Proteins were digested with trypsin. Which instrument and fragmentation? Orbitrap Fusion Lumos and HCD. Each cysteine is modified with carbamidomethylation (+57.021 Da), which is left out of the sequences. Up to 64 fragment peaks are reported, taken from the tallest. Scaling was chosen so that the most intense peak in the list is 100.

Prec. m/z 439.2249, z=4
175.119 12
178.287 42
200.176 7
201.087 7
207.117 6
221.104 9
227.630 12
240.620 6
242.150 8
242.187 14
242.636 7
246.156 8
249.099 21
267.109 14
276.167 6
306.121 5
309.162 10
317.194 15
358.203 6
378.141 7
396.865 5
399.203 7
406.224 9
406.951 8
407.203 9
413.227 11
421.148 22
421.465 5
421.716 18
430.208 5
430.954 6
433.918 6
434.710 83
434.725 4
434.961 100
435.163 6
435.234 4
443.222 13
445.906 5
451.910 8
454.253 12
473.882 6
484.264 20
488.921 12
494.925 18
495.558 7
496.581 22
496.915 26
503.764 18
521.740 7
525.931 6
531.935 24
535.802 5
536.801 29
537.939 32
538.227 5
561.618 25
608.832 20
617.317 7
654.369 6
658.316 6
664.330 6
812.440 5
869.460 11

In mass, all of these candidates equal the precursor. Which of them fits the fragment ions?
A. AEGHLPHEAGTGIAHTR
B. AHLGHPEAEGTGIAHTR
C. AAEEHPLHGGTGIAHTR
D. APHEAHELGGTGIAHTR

Selected: C, AAEEHPLHGGTGIAHTR.

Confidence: high
Peak identities:
  537.939 y15+++
  561.618 y16+++
  608.832 y12++
  484.264 y4
  494.925 y14+++
  503.764 y10++
  175.119 y1
  413.227 y3
  869.460 y9
  406.224 y12+++
  451.910 y13+++
  242.150 internal-GIA
  242.636 y4++
  654.369 y6
  207.117 y3++
  276.167 y2
  421.465 y16++++
  538.227 b5
  812.440 y8
  435.234 y9++
  434.725 p-H2O++++